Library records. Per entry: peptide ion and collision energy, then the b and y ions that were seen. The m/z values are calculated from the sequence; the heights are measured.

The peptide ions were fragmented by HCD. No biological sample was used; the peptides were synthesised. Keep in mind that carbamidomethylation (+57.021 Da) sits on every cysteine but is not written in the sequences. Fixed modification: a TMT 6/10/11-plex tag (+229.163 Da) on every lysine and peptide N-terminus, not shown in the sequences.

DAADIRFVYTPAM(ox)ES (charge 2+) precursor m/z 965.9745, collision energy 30
(345.20 | 22) (b1)
(382.13 | 8) (y3)
(416.23 | 7) (b2)
(487.27 | 5) (b3)
(509.78 | 2) (b7^2+)
(550.22 | 27) (y5)
(559.31 | 3) (b8^2+)
(602.30 | 100) (b4)
(640.85 | 4) (b9^2+)
(651.27 | 6) (y6)
(691.37 | 15) (b10^2+)
(715.38 | 3) (b5)
(739.90 | 2) (b11^2+)
(775.41 | 14) (b12^2+)
(848.93 | 10) (b13^2+)
(871.48 | 3) (b6)
(913.45 | 10) (b14^2+)
(1018.55 | 1) (b7)
(1117.62 | 4) (b8)
(1280.68 | 3) (b9)
(1329.65 | 10) (y11)
(1381.73 | 8) (b10)

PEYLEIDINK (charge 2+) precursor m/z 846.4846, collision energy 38
(327.22 | 3) (b1)
(376.28 | 59) (y1)
(456.27 | 100) (b2)
(490.32 | 56) (y2)
(603.40 | 87) (y3)
(619.33 | 71) (b3)
(718.43 | 43) (y4)
(732.41 | 44) (b4)
(831.51 | 30) (y5)
(861.46 | 78) (b5)
(960.56 | 26) (y6)
(974.54 | 18) (b6)
(1073.64 | 16) (y7)
(1089.57 | 73) (b7)
(1202.65 | 10) (b8)
(1236.70 | 11) (y8)
(1316.69 | 8) (b9)
(1365.75 | 2) (y9)

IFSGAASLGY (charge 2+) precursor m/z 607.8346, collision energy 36
(182.08 | 31) (y1)
(239.10 | 25) (y2)
(343.25 | 21) (b1)
(490.32 | 13) (b2)
(577.35 | 13) (b3)
(634.38 | 57) (b4)
(705.41 | 100) (b5)
(776.45 | 73) (b6)
(863.48 | 86) (b7)
(976.57 | 5) (b8)
(1033.59 | 7) (b9)

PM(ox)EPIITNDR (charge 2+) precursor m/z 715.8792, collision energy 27
(175.12 | 100) (y1)
(290.15 | 4) (y2)
(404.19 | 6) (y3)
(474.26 | 6) (b2)
(505.24 | 6) (y4)
(603.30 | 30) (b3)
(618.32 | 4) (y5)
(813.44 | 17) (b5)
(828.46 | 49) (y7)
(926.52 | 23) (b6)
(957.50 | 6) (y8)
(1027.57 | 6) (b7)
(1141.61 | 4) (b8)
(1256.64 | 34) (b9)

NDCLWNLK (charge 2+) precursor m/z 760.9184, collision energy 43
(344.21 | 31) (b1)
(376.28 | 59) (y1)
(459.24 | 100) (b2)
(489.36 | 29) (y2)
(603.40 | 31) (y3)
(619.27 | 73) (b3)
(732.35 | 39) (b4)
(789.48 | 17) (y4)
(902.57 | 4) (y5)
(918.43 | 14) (b5)
(1032.48 | 19) (b6)
(1062.60 | 3) (y6)
(1145.56 | 3) (b7)